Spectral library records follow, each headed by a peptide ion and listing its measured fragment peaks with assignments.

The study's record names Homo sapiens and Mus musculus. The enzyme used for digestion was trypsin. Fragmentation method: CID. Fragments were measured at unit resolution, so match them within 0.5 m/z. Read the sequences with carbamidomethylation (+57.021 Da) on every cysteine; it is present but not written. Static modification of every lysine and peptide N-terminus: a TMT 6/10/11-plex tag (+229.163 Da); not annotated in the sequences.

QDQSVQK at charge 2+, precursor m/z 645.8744
230.22 [22] | 287.19 [4] | 330.25 [7] [a1]
331.18 [4] | 358.14 [18] [b1] | 359.30 [3] [b1 isotope]
375.17 [3] | 376.06 [25] [y1] | 473.10 [100] [b2]
474.34 [9] | 487.44 [9] | 502.83 [3]
504.16 [19] [y2] | 505.24 [6] [y2 isotope] | 567.41 [6]
572.29 [3] | 573.21 [4] [a3] | 601.10 [14] [b3]
602.46 [3] | 603.51 [13] [y3] | 615.21 [3]
621.47 [4] | 623.09 [3] | 623.77 [5]
628.06 [16] | 630.83 [6] | 637.37 [62]
688.19 [12] [b4] | 690.44 [22] [y4] | 757.50 [3]
759.22 [5] | 769.47 [4] | 787.30 [10] [b5]
788.11 [6] [b5 isotope] | 800.27 [7] [y5-H2O] | 801.22 [24] [y5-NH3]
801.88 [6] | 802.72 [3] | 818.40 [61] [y5]
819.41 [15] [y5 isotope] | 828.69 [3] | 887.24 [3]
914.83 [3] | 915.51 [22] [b6] | 916.43 [8]
932.70 [3] | 933.47 [33] [y6] | 934.66 [9] [y6 isotope]
1004.42 [7] | 1005.45 [3] | 1044.09 [3]
1061.34 [17] | 1062.28 [6] | 1115.46 [8]
1116.35 [4] | 1117.29 [3] | 1118.84 [5]
1132.32 [19] | 1133.35 [44] | 1134.29 [21]
1135.36 [31] | 1136.41 [28] | 1137.44 [7]
1162.73 [3]
Probability: 99%

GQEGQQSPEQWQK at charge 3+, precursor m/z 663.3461
230.17 [6] | 248.28 [4] | 355.19 [6]
376.12 [24] [y1] | 377.08 [4] [y1 isotope] | 460.31 [7]
472.78 [17] [b7²⁺] | 504.19 [21] [y2] | 505.28 [8] [y2 isotope]
522.70 [32] [y6²⁺] | 523.32 [18] | 545.40 [3]
546.30 [3] | 558.78 [4] | 566.49 [14] [y7²⁺]
586.00 [8] | 588.20 [5] | 607.33 [9]
610.17 [5] | 615.07 [11] | 618.81 [4]
623.15 [3] | 630.82 [55] [y8²⁺] | 631.69 [100]
633.30 [3] | 641.89 [10] | 645.68 [7]
646.64 [4] | 648.66 [3] | 649.98 [13] [b10²⁺]
651.77 [8] | 652.41 [12] | 654.68 [30]
657.63 [16] | 675.46 [7] | 677.15 [4]
679.68 [3] | 682.67 [17] | 690.23 [10] [y3]
691.24 [8] | 729.26 [12] [b5] | 730.44 [4] [b5 isotope]
743.07 [58] [b11²⁺] | 781.03 [4] | 802.37 [12]
807.31 [13] [b12²⁺] | 843.99 [7] | 857.36 [11] [b6]
858.38 [5] [b6 isotope] | 867.30 [4] | 870.96 [4]
871.68 [3] | 944.32 [16] [b7] | 945.26 [21]
946.33 [4] | 947.30 [4] | 1044.53 [6] [y6]
1045.39 [7] | 1152.23 [3] | 1168.53 [3]
1169.37 [8] | 1170.42 [5] | 1171.29 [8]
1172.22 [5]
Probability: 99%

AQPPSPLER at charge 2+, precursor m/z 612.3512
175.01 [3] [y1] | 230.07 [15] | 273.14 [7] [a1]
301.08 [24] [b1] | 302.14 [3] | 318.22 [4]
340.22 [2] | 346.47 [2] | 354.89 [6]
355.91 [4] | 356.94 [11] | 401.10 [13] [a2]
428.46 [3] | 429.20 [64] [b2] | 430.20 [7] [b2 isotope]
492.58 [2] | 497.13 [10] [y4-NH3] | 514.17 [6] [y4]
526.23 [6] [b3] | 548.09 [3] | 559.07 [4]
576.78 [3] | 579.87 [5] | 580.55 [3]
584.84 [2] | 585.74 [2] | 589.99 [6]
590.90 [5] | 591.60 [5] | 594.22 [3]
594.86 [3] | 597.32 [11] | 597.97 [8]
599.26 [2] | 600.06 [4] | 601.19 [6] [y5]
603.19 [24] [precursor-H2O²⁺] | 604.07 [19] | 605.69 [3]
606.58 [7] | 621.25 [5] | 682.45 [4]
692.25 [4] [b5-H2O] | 698.08 [8] | 699.36 [3]
709.65 [3] | 710.47 [18] [b5] | 778.33 [3] [y7-NH3]
795.59 [100] [y7] | 906.22 [7] | 907.17 [3]
920.31 [4] [b7] | 921.29 [5] | 923.28 [14] [y8]
924.12 [6] [y8 isotope] | 994.39 [8] | 995.38 [4]
1049.46 [22] [b8] | 1050.37 [6] [b8 isotope] | 1065.33 [7]
1066.31 [16] | 1067.34 [14] | 1068.37 [12]
1069.46 [9]
Probability: 99%